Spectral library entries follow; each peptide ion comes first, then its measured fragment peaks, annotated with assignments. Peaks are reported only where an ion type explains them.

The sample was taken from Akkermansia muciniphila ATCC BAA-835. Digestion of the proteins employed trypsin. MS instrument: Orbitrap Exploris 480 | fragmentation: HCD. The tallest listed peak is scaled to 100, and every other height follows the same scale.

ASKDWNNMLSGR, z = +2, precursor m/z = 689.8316
1) 131.081;4 a2+
2) 159.076;4 b2+
3) 159.092;4 immonium W
4) 175.119;8 y1+
5) 198.123;4 int(SK-H2O)
6) 216.134;18 int(SK)
7) 232.140;9 y2+
8) 244.129;4 int(KD)
9) 269.160;4 b3-H2O+
10) 287.171;5 b3+
11) 319.172;24 y3+
12) 331.160;3 int(SKD)
13) 384.187;11 b4-H2O+
14) 402.198;31 b4+
15) 432.257;19 y4+
16) 560.284;7 a5+
17) 563.296;17 y5+
18) 588.278;8 b5+
19) 602.286;8 y10-NH3++
20) 602.779;3 b11++
21) 610.796;50 y10++
22) 654.311;26 y11++
23) 677.340;28 y6+
24) 680.820;17 precursor-H2O++
25) 681.317;20 precursor-NH3++
26) 774.358;4 y7-NH3+
27) 791.382;55 y7+
28) 960.432;4 y8-NH3+
29) 977.462;73 y8+
30) 1075.464;7 y9-NH3+
31) 1092.489;100 y9+
32) 1220.582;7 y10+
Confidence in the match: very high

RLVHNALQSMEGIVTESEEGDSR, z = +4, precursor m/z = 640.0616
1) 102.055;15 immonium E
2) 110.071;14 immonium H
3) 173.128;17 int(VT-CO)
4) 175.119;12 y1+
5) 201.123;8 int(VT)
6) 262.151;23 y2+
7) 346.203;12 b6++
8) 434.200;14 y4+
9) 466.775;16 b8++
10) 501.286;23 b9-H2O++
11) 510.291;25 b9++
12) 563.241;19 y5+
13) 566.806;10 b10-H2O++
14) 575.807;10 b10++
15) 668.843;100 b12++
16) 692.281;12 y6+
17) 725.385;20 b13++
18) 779.314;37 y7+
19) 804.482;11 b7+
20) 908.353;18 y8+
21) 932.542;11 b8+
22) 1009.406;27 y9+
Confidence in the match: very high

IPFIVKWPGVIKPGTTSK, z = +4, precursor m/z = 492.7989
1) 120.081;52 immonium F
2) 129.102;80 y1-H2O+
3) 155.082;12 int(PG)
4) 183.149;14 a2+
5) 211.144;11 b2+
6) 217.133;44 int(PF-CO)
7) 228.170;11 int(VK)
8) 233.165;18 int(FI-CO)
9) 245.128;43 int(PF)
10) 261.159;11 int(FI)
11) 295.660;21 y6++
12) 358.212;31 b3+
13) 362.216;55 y11+++
14) 457.281;17 int(PFIV)
15) 464.526;59 y17++++
16) 464.776;70 y17++++ isotope
17) 537.658;18 y15+++
18) 542.821;100 y11++
19) 586.682;36 y16+++
20) 590.313;86 y6+
21) 619.032;41 y17+++
22) 635.860;31 y12++
23) 699.907;22 y13++
24) 718.409;23 y7+
25) 749.441;19 y14++
26) 831.492;16 y8+
27) 987.586;10 y10+
28) 1084.634;32 y11+
Confidence in the match: very high

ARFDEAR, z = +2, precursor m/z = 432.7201
1) 112.087;12 immonium R-NH3
2) 158.092;22 y1-NH3+
3) 175.119;86 y1+
4) 211.119;40 b2-NH3+
5) 228.145;14 b2+
6) 229.129;12 y2-NH3+
7) 246.156;100 y2+
8) 375.198;40 y3+
9) 388.688;21 y6-NH3++
10) 397.198;14 y6++
11) 423.712;7 precursor-H2O++
12) 424.205;16 precursor-NH3++
13) 490.237;90 b4+
14) 591.287;24 a5+
15) 619.283;91 b5+
16) 637.293;79 y5+
17) 662.326;13 a6+
18) 690.318;31 b6+
19) 776.367;17 y6-NH3+
Confidence in the match: very high